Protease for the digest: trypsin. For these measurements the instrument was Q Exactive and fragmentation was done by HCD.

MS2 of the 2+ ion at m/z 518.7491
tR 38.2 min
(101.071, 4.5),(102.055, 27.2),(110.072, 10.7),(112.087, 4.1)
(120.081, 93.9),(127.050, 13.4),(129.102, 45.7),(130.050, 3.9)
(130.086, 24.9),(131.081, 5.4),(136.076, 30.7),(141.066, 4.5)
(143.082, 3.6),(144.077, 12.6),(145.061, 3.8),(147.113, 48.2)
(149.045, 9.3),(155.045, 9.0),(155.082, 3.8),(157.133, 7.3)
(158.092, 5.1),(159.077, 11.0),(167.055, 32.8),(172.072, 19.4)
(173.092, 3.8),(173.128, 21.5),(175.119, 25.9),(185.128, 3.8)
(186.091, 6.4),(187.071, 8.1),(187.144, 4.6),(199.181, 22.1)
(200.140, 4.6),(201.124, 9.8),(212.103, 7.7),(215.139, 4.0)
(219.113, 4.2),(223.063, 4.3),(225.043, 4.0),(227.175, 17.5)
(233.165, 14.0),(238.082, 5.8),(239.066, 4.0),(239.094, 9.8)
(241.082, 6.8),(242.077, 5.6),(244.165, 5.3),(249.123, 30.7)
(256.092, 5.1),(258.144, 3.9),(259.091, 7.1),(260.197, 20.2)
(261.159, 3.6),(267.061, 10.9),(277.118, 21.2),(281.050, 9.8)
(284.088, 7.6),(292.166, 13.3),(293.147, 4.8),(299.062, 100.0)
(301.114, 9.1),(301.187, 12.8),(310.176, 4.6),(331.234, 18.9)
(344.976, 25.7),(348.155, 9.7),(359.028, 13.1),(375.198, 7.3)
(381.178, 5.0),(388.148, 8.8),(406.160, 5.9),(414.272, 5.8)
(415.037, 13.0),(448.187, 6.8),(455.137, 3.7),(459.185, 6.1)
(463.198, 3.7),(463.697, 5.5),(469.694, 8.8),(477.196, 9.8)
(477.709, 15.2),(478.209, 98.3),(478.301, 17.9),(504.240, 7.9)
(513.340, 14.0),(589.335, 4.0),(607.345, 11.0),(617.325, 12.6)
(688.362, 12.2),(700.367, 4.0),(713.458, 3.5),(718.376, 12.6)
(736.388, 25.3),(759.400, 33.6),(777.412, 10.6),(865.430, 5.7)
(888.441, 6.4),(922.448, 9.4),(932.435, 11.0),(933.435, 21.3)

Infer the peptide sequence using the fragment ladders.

The neutral mass is 1035.484 Da for the 2+ precursor at m/z 518.7491.

For the y series, read from the C-terminus and start from water plus a proton (19.018):
y1 147.113: +128.095 = K
y2 260.197: +113.084 = L/I
y3 331.234: +71.037 = A
y4 478.301: +147.067 = F
y5 607.345: +129.044 = E
y6 736.388: +129.043 = E
y7 865.430: +129.042 = E
y8 922.448: +57.018 = G
Delta mass, final y ion to intact peptide (MH+): 114.04 = N

b-ion ladder, read starting at the N-terminus, from a single proton (1.007):
b2 172.072: +171.065 = a gap that fits G + N (order open)
b3 301.114: +129.042 = E

The peptide assignment is NGEEEFAIK, for which the calculated mass is 1035.487 Da. The ladders do not distinguish L from I.

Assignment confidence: near certain
Peak identities:
120.081,F immonium
147.113,y_1
129.102,y_1-H2O
102.055,E immonium
736.388,y_6
130.086,y_1-NH3
260.197,y_2
172.072,b_2
331.234,y_3
478.301,y_4
718.376,y_6-H2O
144.077,a_2
607.345,y_5
477.196,EEFA internal
348.155,EFA internal
922.448,y_8
301.114,b_3
155.045,b_2-NH3
388.148,EEF-H2O internal
284.088,b_3-NH3
406.160,EEF internal
865.430,y_7
589.335,y_5-H2O